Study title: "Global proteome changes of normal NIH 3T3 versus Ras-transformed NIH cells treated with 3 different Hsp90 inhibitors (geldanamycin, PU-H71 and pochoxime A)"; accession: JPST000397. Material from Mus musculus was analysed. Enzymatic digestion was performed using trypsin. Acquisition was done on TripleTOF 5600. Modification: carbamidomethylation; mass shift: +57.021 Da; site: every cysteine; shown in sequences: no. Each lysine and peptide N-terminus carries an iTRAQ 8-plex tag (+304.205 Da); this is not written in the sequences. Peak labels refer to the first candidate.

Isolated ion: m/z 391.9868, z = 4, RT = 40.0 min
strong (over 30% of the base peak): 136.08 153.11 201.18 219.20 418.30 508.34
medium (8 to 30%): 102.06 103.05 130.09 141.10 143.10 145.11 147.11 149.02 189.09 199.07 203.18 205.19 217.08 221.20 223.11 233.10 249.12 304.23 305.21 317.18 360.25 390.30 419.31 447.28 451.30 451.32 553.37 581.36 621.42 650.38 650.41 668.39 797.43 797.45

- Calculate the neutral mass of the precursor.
  1563.918 Da; that is (m/z − 1.00728) times 4.

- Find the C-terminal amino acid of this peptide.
  Lysine, K.

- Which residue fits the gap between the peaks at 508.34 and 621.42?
  A difference of 113.08 is observed; it matches leucine or isoleucine (L/I), residue mass 113.08.

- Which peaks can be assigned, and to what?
  102.06: Imm-E, 136.08: Imm-Y, 189.09: SE-CO internal, 199.07: SE-H2O internal, 217.08: SE internal, 305.21: whole tag, 390.30: a1, 418.30: b1, 451.32: y1, 508.34: y2, 553.37: a2, 581.36: b2, 621.42: y3, 650.38: b3-H2O, 668.39: b3, 797.43: b4

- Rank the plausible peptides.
  LYSEFLGK
Est. probability: 99%
Not ruled out: -

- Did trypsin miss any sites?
  There are none.

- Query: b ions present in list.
  b1, b2, b3 and b4.

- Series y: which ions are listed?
  y1, y2 and y3.

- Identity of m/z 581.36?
  m/z 581.36: b2, the first 2 residues (LY), charge 1+.